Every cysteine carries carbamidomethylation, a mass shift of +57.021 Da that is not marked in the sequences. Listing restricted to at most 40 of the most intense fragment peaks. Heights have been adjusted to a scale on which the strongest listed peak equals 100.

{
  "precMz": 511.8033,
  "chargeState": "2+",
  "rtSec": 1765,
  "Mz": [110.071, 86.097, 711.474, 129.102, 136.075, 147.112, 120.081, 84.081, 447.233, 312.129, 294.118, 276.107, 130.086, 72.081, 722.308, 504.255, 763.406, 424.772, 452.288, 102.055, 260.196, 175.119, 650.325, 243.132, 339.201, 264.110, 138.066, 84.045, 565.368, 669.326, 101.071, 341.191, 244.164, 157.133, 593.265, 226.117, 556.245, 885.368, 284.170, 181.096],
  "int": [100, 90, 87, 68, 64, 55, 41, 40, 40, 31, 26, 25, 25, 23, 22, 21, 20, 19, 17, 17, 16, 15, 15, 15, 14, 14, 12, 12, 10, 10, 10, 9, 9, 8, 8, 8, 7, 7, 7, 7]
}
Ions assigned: Imm-H at 110.071, Imm-L/I at 86.097, y7+ at 711.474, y1-H2O+ at 129.102, y1+ at 147.112, Imm-K-NH3 at 84.081, b3+ at 312.129, b3-H2O+ at 294.118, y1-NH3+ at 130.086, b8+ at 763.406, y8++ at 424.772, internal PAGLL at 452.288, y2+ at 260.196, b7+ at 650.325, internal PAGL at 339.201, internal PAGLLL at 565.368, internal PAG at 226.117
Top candidate: SSHPAGLLLK (99%)
Modified residues: none | Error: +0.0 ppm | Matched intensity: 62% | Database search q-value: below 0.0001 | Protein match: Eukaryotic translation initiation factor 4 gamma 3-like (A0A7M6UG08) | Taxon: Nasonia vitripennis | Precursor neutral mass: 1021.592 Da | Order taken from the database: P4-L7

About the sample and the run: The sample was taken from Nasonia vitripennis. Peptides were generated by digestion with trypsin. The spectra were recorded on Q Exactive HF.